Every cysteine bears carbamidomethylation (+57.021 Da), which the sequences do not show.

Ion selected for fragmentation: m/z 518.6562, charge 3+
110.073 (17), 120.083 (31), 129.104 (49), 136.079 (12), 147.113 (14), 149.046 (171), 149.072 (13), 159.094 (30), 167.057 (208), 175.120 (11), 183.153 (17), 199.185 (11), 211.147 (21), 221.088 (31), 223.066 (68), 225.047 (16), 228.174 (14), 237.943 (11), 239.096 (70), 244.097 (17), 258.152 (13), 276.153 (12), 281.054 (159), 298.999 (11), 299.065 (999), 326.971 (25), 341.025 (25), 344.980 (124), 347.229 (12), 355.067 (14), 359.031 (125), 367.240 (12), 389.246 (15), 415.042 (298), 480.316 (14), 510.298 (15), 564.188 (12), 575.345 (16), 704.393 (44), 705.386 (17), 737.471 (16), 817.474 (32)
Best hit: VKPLIWIESVIEK
Reliability: probable
Formula: C75H124N16O19 | Monoisotopic mass: 1552.9229 Da | Precursor error: +15.4 ppm | Share of listed intensity explained: 10% | Bond coverage: 7 of 12 | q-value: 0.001 | Measured neutral mass: 1552.947 Da | Cleavage: one end was not made by the enzyme | Order not fixed by the main ion series: V1-K2, P3-W6, S9-V10
What each peak is:
110.073 (17) none, 120.083 (31) none, 129.104 (49) y1-H2O, 136.079 (12) none, 147.113 (14) y1, 149.046 (171) none, 149.072 (13) none, 159.094 (30) Imm-W, 167.057 (208) none, 175.120 (11) none, 183.153 (17) none, 199.185 (11) none, 211.147 (21) b2-NH3, 221.088 (31) none, 223.066 (68) none, 225.047 (16) none, 228.174 (14) b2, 237.943 (11) none, 239.096 (70) none, 244.097 (17) none, 258.152 (13) y2-H2O, 276.153 (12) y2, 281.054 (159) none, 298.999 (11) none, 299.065 (999) none, 326.971 (25) none, 341.025 (25) none, 344.980 (124) none, 347.229 (12) none, 355.067 (14) none, 359.031 (125) none, 367.240 (12) none, 389.246 (15) y3, 415.042 (298) none, 480.316 (14) none, 510.298 (15) none, 564.188 (12) none, 575.345 (16) y5, 704.393 (44) y6, 705.386 (17) none, 737.471 (16) b6, 817.474 (32) y7

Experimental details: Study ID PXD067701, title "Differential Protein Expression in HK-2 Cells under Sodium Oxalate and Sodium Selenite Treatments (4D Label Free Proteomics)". The biological source of the sample is Homo sapiens. Experimental condition: strain: HK-2; material: cells. Protease used: trypsin. The spectra come from Q Exactive, and fragmentation was by HCD.